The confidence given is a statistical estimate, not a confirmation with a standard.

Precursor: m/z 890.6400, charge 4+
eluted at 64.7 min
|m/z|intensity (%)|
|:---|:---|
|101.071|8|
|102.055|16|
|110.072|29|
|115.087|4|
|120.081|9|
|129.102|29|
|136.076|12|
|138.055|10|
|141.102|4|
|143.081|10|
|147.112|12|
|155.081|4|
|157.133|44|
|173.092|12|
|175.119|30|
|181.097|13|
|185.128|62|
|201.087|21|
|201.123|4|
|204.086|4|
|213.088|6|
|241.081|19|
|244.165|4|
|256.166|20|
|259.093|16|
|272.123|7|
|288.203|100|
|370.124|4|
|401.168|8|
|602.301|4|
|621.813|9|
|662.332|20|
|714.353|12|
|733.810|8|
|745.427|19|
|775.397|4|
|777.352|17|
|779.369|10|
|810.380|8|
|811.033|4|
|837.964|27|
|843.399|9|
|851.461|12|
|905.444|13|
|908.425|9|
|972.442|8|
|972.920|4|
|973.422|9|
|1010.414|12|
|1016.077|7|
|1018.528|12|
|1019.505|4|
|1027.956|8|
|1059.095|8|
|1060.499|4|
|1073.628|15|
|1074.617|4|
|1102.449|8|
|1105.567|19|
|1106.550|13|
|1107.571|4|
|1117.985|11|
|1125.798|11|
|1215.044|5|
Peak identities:
m/z 288.203: y2
m/z 185.128: b2
m/z 157.133: a2
m/z 175.119: y1
m/z 110.072: imm(H)
m/z 201.087: internal AE
m/z 662.332: y5
m/z 256.166: b3
m/z 1105.567: y9
m/z 241.081: internal EE-H2O
m/z 777.352: y6
m/z 259.093: internal EE
m/z 102.055: imm(E)
m/z 905.444: y7
m/z 136.076: imm(Y)
m/z 714.353: y13^2
m/z 1018.528: y8
m/z 173.092: internal AE-CO
m/z 1117.985: y19^2
m/z 143.081: internal AA
m/z 843.399: y15^2
m/z 621.813: y10^2
m/z 972.442: y17^2
m/z 101.071: imm(Q)
m/z 401.168: internal AAEE
m/z 1027.956: y18-NH3^2
m/z 272.123: internal AAE
m/z 1215.044: y21^2
m/z 115.087: internal AA-CO
m/z 201.123: internal SL
Putative IDs:
#1 IAAEEEEENDGHYQEEEEGGAHSLKDVC[+57.0215]DLR picked at isotope +1 [0.90]
Modified residues: carbamidomethylation on C28
Chemical formula: C145H220N42O61S
Matched intensity: 65%
Protein: Autophagy-related protein 2 homolog B (ATG2B, Q96BY7)

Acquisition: Sample species: Homo sapiens. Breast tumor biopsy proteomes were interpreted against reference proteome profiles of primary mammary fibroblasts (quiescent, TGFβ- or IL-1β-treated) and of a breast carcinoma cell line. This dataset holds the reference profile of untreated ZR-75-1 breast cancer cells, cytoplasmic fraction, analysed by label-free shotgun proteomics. Cultured ZR-75-1 cells fractionated into cytoplasmic fraction, proteins digested with trypsin, label-free LC-MS/MS on a Q Exactive; duplicate injections per sample. Recorded for this sample: strain: ZR-75-1; material: cultured breast cancer cells; health: breast carcinoma cell line; method: label-free LC-MS/MS, Q Exactive. The protease used was trypsin. Tandem mass spectra were obtained by HCD.